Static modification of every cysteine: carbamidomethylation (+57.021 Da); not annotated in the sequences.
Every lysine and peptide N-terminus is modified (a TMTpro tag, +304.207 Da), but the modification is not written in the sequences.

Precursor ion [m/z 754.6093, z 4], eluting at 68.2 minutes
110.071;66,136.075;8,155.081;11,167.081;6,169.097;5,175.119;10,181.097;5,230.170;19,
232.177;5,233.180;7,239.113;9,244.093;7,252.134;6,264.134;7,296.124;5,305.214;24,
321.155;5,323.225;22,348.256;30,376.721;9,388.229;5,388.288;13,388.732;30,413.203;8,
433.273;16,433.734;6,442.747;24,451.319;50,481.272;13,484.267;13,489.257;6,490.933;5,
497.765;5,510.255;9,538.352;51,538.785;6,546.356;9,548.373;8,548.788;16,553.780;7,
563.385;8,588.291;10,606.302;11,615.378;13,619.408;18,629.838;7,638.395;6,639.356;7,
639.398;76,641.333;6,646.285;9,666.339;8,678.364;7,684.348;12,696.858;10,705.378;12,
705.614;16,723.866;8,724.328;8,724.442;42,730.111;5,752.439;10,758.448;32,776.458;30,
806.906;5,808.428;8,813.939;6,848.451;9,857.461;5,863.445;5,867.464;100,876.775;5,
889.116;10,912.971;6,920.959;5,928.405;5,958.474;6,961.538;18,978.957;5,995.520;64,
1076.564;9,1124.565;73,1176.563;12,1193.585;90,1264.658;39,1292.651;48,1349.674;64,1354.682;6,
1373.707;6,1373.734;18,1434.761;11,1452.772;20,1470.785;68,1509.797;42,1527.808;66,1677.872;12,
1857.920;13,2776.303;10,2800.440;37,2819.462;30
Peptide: QLS(+79.97)HDQESVGPPS(+79.97)LDGQHTSK
Match confidence: 65%
Not ruled out: QLS(+79.97)HDQES(+79.97)VGPPSLDGQHTSK, probability 35%
Too few site-determining ions to place the modification firmly.
Protein: Rho GTPase-activating protein 21 (Arhgap21, A0A8I6GDA1)
Fragment annotation (top candidate): 110.07 Imm-H; 155.08 internal GP; 239.11 internal HT; 244.09 internal DQ; 252.13 internal GPP; 305.21 tag ion; 376.72 b4-H3PO4^2; 388.73 y4^2; 433.27 b1; 451.32 y1; 481.27 y6^2; 538.35 y2; 538.79 y7^2; 546.36 b2; 606.30 b8-H3PO4^2; 615.38 b3-H3PO4; 629.84 y9-H3PO4^2; 639.40 y3; 646.29 b8-H2O^2; 678.36 y10-H3PO4^2; 684.35 b10-H3PO4^2; 724.33 b10-H2O^2; 730.11 precursor-H3PO4^4; 752.44 b4-H3PO4; 758.45 y4-H2O; 776.46 y4; 848.45 y14-H3PO4^2; 867.46 b5-H3PO4; 912.97 y15-H3PO4^2; 961.54 y6; 978.96 b15-H3PO4^2; 995.52 b6-H3PO4; 1076.56 y7; 1124.57 b7-H3PO4; 1452.77 y11-H3PO4; 1509.80 y12-H3PO4

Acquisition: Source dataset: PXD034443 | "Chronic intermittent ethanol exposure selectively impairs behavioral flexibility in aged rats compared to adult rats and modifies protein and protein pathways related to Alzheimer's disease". The sample material stems from Rattus norvegicus. Recorded for this sample: material: hippocampus; time: aged (70 weeks old at start); extract: phosphopeptide enrichment; tmt mix: ethanol gavage and water gavage rats; fraction: 4. The protein sample was treated with trypsin for digestion. For these measurements the instrument was Q Exactive HF.